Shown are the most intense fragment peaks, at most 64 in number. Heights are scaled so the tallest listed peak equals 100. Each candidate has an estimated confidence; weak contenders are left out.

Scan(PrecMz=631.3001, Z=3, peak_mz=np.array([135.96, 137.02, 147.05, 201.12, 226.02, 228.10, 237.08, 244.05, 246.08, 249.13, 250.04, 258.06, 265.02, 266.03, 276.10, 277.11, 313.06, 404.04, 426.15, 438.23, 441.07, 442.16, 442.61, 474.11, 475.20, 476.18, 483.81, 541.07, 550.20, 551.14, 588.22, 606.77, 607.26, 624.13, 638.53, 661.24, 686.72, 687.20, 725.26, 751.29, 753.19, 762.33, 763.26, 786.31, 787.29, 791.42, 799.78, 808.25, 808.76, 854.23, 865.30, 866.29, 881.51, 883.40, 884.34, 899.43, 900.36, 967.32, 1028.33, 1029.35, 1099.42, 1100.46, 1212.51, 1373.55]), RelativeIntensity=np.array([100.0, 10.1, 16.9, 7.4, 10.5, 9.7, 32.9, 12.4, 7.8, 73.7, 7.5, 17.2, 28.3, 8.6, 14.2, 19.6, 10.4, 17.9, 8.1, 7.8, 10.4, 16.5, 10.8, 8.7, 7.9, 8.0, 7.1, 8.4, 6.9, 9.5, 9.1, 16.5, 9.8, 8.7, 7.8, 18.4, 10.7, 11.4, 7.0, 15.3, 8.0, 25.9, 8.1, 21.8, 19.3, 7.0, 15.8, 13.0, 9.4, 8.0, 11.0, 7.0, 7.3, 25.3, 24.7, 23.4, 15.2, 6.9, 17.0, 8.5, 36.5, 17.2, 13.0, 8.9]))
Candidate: YLNEC[+57.0215]LAEHTGQSIEK 0.99
Mods: carbamidomethylation on C5
Theoretical neutral mass: 1890.8782 Da
Protein: ATP-dependent Clp protease proteolytic subunit (clpP, Q115M5)
Organism: Trichodesmium erythraeum
Neutral mass: 1890.878 Da
What each peak is: [(135.96, "Y immonium"), (249.13, "a2"), (1099.42, "y10"), (762.33, "y7"), (899.43, "y8"), (277.11, "b2"), (661.24, "y6"), (1100.46, "y10 M+1"), (258.06, "y2-H2O"), (1028.33, "y9"), (147.05, "y1"), (606.77, "y11(2+)"), (751.29, "y13(2+)"), (900.36, "y8 M+1"), (276.10, "y2"), (808.25, "y14(2+)"), (1212.51, "y11"), (687.20, "y12(2+)"), (865.30, "y15(2+) or b15-NH3(2+)"), (1029.35, "y9 M+1"), (763.26, "y7 M+1"), (476.18, "y4"), (550.20, "y10(2+)")]

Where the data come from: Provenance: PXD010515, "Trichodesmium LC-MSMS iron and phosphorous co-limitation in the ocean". The sample was prepared from Trichodesmium erythraeum IMS101. Sample details: strain: IMS101. Cleaved with trypsin. Tandem mass spectra were obtained on Orbitrap Fusion. Fragment tolerance: 0.5 m/z.